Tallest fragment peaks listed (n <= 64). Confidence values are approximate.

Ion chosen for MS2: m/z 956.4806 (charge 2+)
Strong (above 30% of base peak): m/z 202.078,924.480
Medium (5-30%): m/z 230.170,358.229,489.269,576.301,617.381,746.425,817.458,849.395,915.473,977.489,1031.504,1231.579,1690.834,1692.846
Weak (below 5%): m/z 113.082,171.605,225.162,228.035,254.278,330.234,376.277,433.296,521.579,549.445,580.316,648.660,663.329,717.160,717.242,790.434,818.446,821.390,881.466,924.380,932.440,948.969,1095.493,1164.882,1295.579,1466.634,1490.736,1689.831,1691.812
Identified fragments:
y1	376.277
y2	433.296
y4	617.381
y5	746.425
y6	817.458
b1	358.229
b2	489.269
b3	576.301
b4	663.329
b6	849.395
b8	1095.493
b10	1295.579
y13-CH4SO	1490.736
b8-CH4SO	1031.504
b10-CH4SO	1231.579
a1	330.234
prec-CH4SO++	924.480
cleaved tag	230.170
What it could be:
- [TMT6plex]-QMSSGEM[Oxidation]VAEPSGK[TMT6plex]: 0.99
Monoisotopic mass: 1910.9483 Da
Error: -0.9 ppm
Explained intensity: 58%
Cleavages seen: 10 of 13
Neutral mass: 1910.947 Da

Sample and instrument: Sampled organism(s): Chryseobacterium sp. P567. Sample conditions: strain: WX1; material: cells; time: 24 h; medium: doxycycline degradation medium. Digestion: trypsin. For these measurements the instrument was Orbitrap Exploris 480 and fragmentation was done by HCD.